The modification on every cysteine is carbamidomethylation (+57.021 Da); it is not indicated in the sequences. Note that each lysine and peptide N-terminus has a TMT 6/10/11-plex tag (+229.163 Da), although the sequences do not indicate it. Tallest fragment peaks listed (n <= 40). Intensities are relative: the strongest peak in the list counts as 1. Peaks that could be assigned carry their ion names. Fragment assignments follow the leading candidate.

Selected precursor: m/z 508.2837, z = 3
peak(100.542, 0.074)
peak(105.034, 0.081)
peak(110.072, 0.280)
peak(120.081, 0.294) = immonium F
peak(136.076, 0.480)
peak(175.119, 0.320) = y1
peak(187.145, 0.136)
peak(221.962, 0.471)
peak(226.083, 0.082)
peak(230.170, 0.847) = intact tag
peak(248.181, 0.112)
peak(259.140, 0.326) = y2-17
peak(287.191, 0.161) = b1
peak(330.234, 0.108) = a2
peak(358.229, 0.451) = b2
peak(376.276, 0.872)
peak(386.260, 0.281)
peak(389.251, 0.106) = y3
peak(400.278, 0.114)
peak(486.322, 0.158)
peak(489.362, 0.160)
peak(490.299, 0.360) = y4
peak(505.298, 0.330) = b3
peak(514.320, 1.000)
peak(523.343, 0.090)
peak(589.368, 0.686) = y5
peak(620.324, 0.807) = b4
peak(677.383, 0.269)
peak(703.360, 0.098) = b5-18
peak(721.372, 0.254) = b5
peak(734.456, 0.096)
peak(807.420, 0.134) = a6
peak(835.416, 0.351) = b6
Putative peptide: GAFDTNVVTLTR
Estimated confidence: 0.99
Close rivals: none
Modified residues: only the fixed ones
Monoisotopic mass: 1521.8354 Da
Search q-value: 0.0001
Organism: Danio rerio
Residues the ladder does not order: L10-T11

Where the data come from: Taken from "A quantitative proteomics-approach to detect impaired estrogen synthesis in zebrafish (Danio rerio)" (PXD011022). The sample was prepared from Danio rerio. Sample conditions: material: liver; time: 21 days exposure. Cleavage enzyme: trypsin. Mass spectrometer used: Q Exactive.